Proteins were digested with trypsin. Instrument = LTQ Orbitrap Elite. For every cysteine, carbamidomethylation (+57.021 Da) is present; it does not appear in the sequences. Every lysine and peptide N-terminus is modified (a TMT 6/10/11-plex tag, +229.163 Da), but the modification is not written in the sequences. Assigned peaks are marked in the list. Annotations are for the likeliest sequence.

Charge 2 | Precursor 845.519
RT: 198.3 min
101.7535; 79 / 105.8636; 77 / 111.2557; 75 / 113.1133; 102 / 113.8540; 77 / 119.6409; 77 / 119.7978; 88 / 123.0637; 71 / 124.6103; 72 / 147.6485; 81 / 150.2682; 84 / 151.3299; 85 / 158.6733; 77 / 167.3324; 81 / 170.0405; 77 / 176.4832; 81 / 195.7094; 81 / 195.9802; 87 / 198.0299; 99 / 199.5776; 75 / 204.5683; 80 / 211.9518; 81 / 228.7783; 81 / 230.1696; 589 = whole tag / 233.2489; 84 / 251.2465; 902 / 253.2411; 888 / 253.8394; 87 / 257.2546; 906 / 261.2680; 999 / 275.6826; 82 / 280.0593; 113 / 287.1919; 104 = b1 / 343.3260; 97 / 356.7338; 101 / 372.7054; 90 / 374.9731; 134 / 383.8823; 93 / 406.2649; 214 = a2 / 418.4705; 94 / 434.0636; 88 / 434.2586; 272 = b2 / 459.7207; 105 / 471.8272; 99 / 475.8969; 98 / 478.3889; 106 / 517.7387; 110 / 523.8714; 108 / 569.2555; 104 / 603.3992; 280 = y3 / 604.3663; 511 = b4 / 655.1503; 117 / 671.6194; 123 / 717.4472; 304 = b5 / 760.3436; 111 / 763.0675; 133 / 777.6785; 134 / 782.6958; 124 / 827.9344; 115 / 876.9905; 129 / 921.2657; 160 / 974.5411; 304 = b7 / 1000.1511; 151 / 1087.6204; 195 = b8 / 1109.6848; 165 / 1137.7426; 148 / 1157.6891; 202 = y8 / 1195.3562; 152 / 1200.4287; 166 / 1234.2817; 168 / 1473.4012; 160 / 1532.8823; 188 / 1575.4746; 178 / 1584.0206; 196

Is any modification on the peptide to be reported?
Negative.

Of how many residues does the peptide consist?
Residues: 11.

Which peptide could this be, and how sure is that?
GFVALEQLLNK (99%)

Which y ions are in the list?
y3 and y8.

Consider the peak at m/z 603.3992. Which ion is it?
For m/z 603.3992, the assignment is y3: the last 3 residues (LNK), charge 1+.

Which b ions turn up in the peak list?
b1, b2, b4, b5, b7 and b8.